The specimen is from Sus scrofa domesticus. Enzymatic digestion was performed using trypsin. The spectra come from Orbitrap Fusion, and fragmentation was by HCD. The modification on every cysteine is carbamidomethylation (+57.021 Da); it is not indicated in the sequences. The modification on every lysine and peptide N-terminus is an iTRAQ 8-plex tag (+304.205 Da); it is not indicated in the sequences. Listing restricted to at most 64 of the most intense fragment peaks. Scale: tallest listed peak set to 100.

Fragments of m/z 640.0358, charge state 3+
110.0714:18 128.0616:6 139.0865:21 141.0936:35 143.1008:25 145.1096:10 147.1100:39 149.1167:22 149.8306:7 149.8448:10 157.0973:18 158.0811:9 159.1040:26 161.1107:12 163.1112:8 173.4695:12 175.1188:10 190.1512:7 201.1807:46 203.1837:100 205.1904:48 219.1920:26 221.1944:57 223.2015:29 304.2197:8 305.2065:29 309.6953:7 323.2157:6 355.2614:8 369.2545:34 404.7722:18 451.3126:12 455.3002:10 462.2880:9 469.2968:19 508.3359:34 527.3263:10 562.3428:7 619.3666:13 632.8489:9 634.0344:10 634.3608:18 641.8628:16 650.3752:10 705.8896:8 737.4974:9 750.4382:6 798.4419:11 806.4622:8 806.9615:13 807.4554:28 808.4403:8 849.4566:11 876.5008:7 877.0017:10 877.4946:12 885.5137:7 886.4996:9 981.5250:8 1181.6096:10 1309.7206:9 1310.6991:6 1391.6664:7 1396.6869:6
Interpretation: KAEGSSNQGK, very strong, 99%
Molecular formula: C60[13C]21H140N23[15N]3O26
Error: -10.0 ppm
Matched intensity: 21%
Cleavages seen: 7 of 9
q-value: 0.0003
Protein's organism: Sus scrofa
Annotated peaks:
110.0714 18 n/a
128.0616 6 n/a
139.0865 21 n/a
141.0936 35 n/a
143.1008 25 n/a
145.1096 10 n/a
147.1100 39 n/a
149.1167 22 n/a
149.8306 7 n/a
149.8448 10 n/a
157.0973 18 n/a
158.0811 9 n/a
159.1040 26 n/a
161.1107 12 n/a
163.1112 8 n/a
173.4695 12 n/a
175.1188 10 n/a
190.1512 7 n/a
201.1807 46 n/a
203.1837 100 n/a
205.1904 48 n/a
219.1920 26 n/a
221.1944 57 n/a
223.2015 29 n/a
304.2197 8 n/a
305.2065 29 n/a
309.6953 7 n/a
323.2157 6 n/a
355.2614 8 n/a
369.2545 34 b1^2
404.7722 18 b2^2
451.3126 12 y1
455.3002 10 n/a
462.2880 9 n/a
469.2968 19 b3^2
508.3359 34 y2
527.3263 10 n/a
562.3428 7 n/a
619.3666 13 y3-NH3
632.8489 9 b7-H2O^2
634.0344 10 prec-H2O^3
634.3608 18 prec-NH3^3
641.8628 16 b7^2
650.3752 10 n/a
705.8896 8 b8^2
737.4974 9 b1
750.4382 6 y4
798.4419 11 n/a
806.4622 8 n/a
806.9615 13 n/a
807.4554 28 n/a
808.4403 8 n/a
849.4566 11 n/a
876.5008 7 n/a
877.0017 10 n/a
877.4946 12 n/a
885.5137 7 n/a
886.4996 9 n/a
981.5250 8 y7
1181.6096 10 y9
1309.7206 9 n/a
1310.6991 6 n/a
1391.6664 7 n/a
1396.6869 6 n/a